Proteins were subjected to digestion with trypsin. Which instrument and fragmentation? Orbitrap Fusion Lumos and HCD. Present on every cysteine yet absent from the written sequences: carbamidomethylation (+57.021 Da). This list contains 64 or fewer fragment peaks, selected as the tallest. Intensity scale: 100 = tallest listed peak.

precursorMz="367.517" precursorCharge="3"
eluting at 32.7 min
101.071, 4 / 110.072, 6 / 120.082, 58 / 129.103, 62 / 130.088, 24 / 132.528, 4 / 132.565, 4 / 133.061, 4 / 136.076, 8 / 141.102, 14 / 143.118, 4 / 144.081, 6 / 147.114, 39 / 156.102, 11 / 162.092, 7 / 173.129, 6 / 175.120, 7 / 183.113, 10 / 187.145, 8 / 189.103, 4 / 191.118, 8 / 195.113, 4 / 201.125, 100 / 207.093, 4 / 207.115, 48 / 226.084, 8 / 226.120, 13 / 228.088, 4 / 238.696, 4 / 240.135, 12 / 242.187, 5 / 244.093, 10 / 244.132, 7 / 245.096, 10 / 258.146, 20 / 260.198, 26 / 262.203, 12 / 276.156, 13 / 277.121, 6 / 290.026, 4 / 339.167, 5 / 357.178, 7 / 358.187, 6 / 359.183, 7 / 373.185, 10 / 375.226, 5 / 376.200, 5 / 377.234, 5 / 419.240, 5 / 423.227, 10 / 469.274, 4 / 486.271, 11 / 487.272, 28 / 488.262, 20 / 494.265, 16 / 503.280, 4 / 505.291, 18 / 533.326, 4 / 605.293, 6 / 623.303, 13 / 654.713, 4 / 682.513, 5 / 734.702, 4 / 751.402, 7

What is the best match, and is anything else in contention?
1. SFDKEAFEK - 99%

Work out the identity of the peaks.
129.10 = y1-H2O | 120.08 = Imm-F | 207.12 = a2 | 147.11 = y1 | 130.09 = y1-NH3 | 258.15 = y2-H2O | 494.27 = y4 | 623.30 = y5 | 276.16 = y2 | 423.23 = y3 | 751.40 = y6 | 605.29 = y5-H2O | 376.20 = y6²⁺

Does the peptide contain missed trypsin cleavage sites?
1 altogether: after K4.